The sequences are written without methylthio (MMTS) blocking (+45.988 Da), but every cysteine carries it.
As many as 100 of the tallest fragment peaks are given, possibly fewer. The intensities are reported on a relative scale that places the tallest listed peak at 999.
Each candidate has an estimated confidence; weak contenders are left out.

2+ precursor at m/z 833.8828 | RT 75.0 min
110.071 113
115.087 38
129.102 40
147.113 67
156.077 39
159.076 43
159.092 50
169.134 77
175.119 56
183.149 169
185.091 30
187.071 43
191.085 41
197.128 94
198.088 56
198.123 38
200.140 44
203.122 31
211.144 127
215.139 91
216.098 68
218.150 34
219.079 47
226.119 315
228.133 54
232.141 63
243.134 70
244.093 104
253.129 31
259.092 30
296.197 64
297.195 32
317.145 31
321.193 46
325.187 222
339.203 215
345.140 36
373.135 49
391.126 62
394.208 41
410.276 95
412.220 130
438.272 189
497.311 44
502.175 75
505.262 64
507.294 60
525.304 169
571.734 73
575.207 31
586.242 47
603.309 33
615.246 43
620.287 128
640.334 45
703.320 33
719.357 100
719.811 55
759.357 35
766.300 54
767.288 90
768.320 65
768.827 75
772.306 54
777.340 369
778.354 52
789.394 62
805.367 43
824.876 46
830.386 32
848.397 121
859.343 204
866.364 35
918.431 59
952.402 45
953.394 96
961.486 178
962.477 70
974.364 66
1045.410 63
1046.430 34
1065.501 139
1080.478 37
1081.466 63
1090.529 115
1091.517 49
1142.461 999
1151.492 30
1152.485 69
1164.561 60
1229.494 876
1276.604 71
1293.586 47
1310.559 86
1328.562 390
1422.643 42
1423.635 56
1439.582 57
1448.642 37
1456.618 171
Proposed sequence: LPQVSPADSGEYVCR
How sure: almost certain, 99%
Modified residues: only the fixed ones | Monoisotopic mass: 1665.7491 Da | Precursor mass error: +1.2 ppm | Intensity explained: 60% | Bonds covered: 11 of 14 | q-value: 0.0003 | Order not shown by the fragments: G10-E11, Y12-C14
Explained peaks: [(159.076, "AD-CO internal"), (175.119, "y1"), (183.149, "a2"), (185.091, "SP internal"), (187.071, "AD internal"), (198.123, "PQ-CO internal"), (200.140, "QV-CO internal"), (211.144, "b2"), (226.119, "PQ internal"), (228.133, "QV internal"), (321.193, "b3-H2O"), (325.187, "PQV internal"), (339.203, "b3"), (410.276, "a4"), (412.220, "PQVS internal"), (438.272, "b4"), (497.311, "a5"), (507.294, "b5-H2O"), (525.304, "b5"), (571.734, "y10(2+)"), (586.242, "y4"), (615.246, "y11(2+)"), (719.811, "y13-H2O(2+)"), (768.827, "y14-NH3(2+)"), (772.306, "y6"), (777.340, "y14(2+)"), (824.876, "precursor-H2O(2+)"), (859.343, "y7"), (974.364, "y8"), (1045.410, "y9"), (1142.461, "y10"), (1229.494, "y11"), (1310.559, "y12-H2O"), (1328.562, "y12"), (1439.582, "y13-NH3"), (1456.618, "y13")]

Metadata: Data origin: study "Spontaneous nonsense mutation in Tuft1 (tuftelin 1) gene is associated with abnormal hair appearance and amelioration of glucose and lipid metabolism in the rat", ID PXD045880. Sample species: Rattus norvegicus. Sample details: strain: BXH6 recombinant inbred; material: liver; genotype: wild type. Proteolysis was carried out with trypsin. Recorded with HCD fragmentation (instrument: Orbitrap Exploris 480).